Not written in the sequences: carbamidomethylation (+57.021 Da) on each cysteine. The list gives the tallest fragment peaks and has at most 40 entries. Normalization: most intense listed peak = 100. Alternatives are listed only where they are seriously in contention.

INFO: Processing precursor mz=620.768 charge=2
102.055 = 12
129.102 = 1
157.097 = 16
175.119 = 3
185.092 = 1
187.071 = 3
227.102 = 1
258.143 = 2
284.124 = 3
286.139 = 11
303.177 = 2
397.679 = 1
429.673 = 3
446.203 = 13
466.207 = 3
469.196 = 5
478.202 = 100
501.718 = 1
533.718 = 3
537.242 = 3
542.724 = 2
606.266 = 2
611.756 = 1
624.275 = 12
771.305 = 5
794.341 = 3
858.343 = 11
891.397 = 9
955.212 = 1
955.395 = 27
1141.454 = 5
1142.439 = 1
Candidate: VGEPSM[Oxidation]SAM[Dioxidation]QR
Probability: 90%
Calculated monoisotopic mass: 1239.5224 Da | Intensity explained: 99% | Backbone bonds with an ion: 10 of 10 | Observed mass: 1239.521 Da
Assigned peaks:
* 478.202 = y8 2+
* 955.395 = y8
* 157.097 = b2
* 446.203 = y8-CH4SO 2+
* 624.275 = y5
* 102.055 = immonium E
* 286.139 = b3
* 858.343 = y7
* 891.397 = y8-CH4SO
* 469.196 = y8-H2O 2+
* 1141.454 = y10
* 771.305 = y6
* 187.071 = int. GE
* 429.673 = y7 2+
* 466.207 = y3
* 794.341 = y7-CH4SO
* 175.119 = y1
* 537.242 = y4
* 533.718 = y9-H2O 2+
* 284.124 = int. GEP
* 258.143 = a3
* 303.177 = y2
* 542.724 = y9 2+
* 606.266 = y5-H2O
* 129.102 = a2
* 185.092 = int. PS
* 611.756 = precursor-H2O 2+
* 397.679 = y7-CH4SO 2+
* 227.102 = int. EP

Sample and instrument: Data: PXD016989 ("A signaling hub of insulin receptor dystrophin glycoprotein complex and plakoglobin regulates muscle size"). In terms of species, the sample is from Mus musculus. Anion exchange (Resource Q) peak fraction of mouse muscle plakoglobin complexes; SDS-PAGE, in-gel reduction, carbamidomethylation, trypsin digestion; C18 reverse-phase nanoLC, Q Exactive Plus, positive mode, top-10 HCD. Conditions of this sample: extract: anion exchange (Resource Q) protein complex fraction, SDS-PAGE lane in-gel digest. Digestion of the proteins employed trypsin. Peptide fragmentation: HCD.